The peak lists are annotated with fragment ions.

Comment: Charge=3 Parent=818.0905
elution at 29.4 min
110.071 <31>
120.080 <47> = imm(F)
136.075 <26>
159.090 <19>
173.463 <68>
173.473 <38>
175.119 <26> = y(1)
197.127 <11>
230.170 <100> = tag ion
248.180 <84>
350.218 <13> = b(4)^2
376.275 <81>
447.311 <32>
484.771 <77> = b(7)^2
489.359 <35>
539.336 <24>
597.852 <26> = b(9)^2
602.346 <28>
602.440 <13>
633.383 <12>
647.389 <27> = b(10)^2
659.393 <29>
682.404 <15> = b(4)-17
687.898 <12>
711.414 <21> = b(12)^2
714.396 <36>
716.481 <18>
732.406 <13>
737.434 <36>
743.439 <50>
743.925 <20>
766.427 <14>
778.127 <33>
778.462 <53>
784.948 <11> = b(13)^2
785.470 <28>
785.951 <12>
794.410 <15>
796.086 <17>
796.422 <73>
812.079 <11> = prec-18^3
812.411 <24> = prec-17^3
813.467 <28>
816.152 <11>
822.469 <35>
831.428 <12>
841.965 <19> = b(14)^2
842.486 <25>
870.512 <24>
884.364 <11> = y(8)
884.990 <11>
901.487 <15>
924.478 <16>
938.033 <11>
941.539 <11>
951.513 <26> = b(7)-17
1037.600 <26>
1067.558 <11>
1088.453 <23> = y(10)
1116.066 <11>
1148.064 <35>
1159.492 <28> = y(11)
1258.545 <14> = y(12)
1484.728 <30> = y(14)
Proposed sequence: (+229.16)-EIARPGDILVAGFNFGC(+57.02)GSSR (0.90)
Calculated monoisotopic mass: 2451.2532 Da; Mass error: -1.4 ppm; Intensity explained: 31%; Bonds covered: 9 of 20; Source protein: Homoaconitase, mitochondrial (CTHT_0069590, G0SHD0); Residues the ladder does not order: E1-R4, P5-D7, F15-S20

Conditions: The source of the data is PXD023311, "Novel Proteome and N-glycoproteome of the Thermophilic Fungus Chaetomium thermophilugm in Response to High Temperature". The biological source of the sample is Thermochaetoides thermophila. The sample: strain: CGMCC 3.17990; material: mycelium; medium: CCM medium; time: 3 days growth; temperature: 30, 50 and 55 °C mixed in one TMT set; fraction: 5. Proteins were digested with trypsin. MS instrument: Q Exactive Plus | fragmentation: HCD.